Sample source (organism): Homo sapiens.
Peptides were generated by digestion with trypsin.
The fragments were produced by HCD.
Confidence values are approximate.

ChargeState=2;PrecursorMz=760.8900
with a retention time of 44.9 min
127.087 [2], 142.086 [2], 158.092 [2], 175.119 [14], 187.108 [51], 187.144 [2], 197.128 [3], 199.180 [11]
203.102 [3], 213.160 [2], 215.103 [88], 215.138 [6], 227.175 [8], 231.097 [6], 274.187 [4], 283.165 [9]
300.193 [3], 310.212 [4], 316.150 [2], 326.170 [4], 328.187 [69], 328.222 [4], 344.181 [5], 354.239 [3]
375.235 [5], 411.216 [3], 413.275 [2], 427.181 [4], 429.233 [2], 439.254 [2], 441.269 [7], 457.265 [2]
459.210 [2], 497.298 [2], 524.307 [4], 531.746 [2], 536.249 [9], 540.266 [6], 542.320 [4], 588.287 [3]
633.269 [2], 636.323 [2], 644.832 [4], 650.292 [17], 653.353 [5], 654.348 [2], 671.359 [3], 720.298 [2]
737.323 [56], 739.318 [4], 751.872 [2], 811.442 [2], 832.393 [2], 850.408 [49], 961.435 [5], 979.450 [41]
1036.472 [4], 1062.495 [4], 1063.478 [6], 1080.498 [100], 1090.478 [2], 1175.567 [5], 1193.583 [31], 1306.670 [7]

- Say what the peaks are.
  y1-NH3 (158.092) | y1 (175.119) | a2 (187.108) | internal-LT-CO (187.144) | internal-LT-H2O (197.128) | internal-LL-CO (199.180) | internal-TE-CO (203.102) | internal-VL (213.160) | b2 (215.103) | internal-LT (215.138) | internal-LL (227.175) | internal-TE (231.097) | y2 (274.187) | a3 (300.193) | internal-LLT-H2O (310.212) | internal-LSN(+0.98) (316.150) | internal-LTE-H2O (326.170) | b3 (328.187) | internal-LLT (328.222) | internal-LTE (344.181) | y3 (375.235) | a4 (413.275) | b4 (441.269) | internal-LLTE (457.265) | b5-H2O (524.307) | y9-H2O^2+ (531.746) | b5 (542.320) | y10-H2O^2+ (588.287) | y5-NH3 (633.269) | y11-H2O^2+ (644.832) | y5 (650.292) | b6-H2O (653.353) | b6 (671.359) | y6-NH3 (720.298) | y6 (737.323) | p-H2O^2+ (751.872) | y7-H2O (832.393) | y7 (850.408) | y8-H2O (961.435) | y8 (979.450) | y9-H2O (1062.495) | y9-NH3 (1063.478) | y9 (1080.498) | y10-H2O (1175.567) | y10 (1193.583) | y11 (1306.670)

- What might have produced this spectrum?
  DVLLTELSN(+0.98)C(+57.02)TVR, 0.90

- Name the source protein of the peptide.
  Tubulin-specific chaperone C (TBCC, Q15814), residues 205 to 217.